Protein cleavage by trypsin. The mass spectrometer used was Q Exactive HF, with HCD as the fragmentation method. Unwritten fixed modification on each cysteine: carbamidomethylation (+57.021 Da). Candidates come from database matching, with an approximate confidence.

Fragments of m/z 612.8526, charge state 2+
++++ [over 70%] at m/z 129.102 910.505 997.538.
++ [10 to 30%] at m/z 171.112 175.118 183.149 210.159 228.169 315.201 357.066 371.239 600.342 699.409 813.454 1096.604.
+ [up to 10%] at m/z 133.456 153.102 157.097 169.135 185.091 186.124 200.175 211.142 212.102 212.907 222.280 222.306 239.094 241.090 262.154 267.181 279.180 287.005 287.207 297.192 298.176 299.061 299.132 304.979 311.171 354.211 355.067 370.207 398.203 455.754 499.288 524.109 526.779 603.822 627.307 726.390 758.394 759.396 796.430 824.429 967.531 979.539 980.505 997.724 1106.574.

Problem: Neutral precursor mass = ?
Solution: 1223.691 Da, where the mass equals 2 times (m/z − 1.00728).

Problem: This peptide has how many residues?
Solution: Length: 11 residues.

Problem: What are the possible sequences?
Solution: KVSPNVTQPVR 99%

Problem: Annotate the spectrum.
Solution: {"157.097": "int SP-CO", "175.118": "y1", "185.091": "int SP", "200.175": "a2", "210.159": "b2-H2O", "211.142": "b2-NH3", "212.102": "int PN", "228.169": "b2", "287.207": "a3", "297.192": "b3-H2O", "298.176": "b3-NH3", "299.132": "int SPN", "311.171": "int PNV", "315.201": "b3", "354.211": "y3-NH3", "371.239": "y3", "398.203": "int VSPN", "455.754": "y8 2+", "600.342": "y5", "699.409": "y6", "796.430": "y7-NH3", "813.454": "y7", "910.505": "y8", "980.505": "y9-NH3", "997.538": "y9", "1096.604": "y10"}

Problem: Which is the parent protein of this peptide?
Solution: Polynucleotide 5'-hydroxyl-kinase NOL9 (Nol9, Q3TZX8), residues 126 to 136.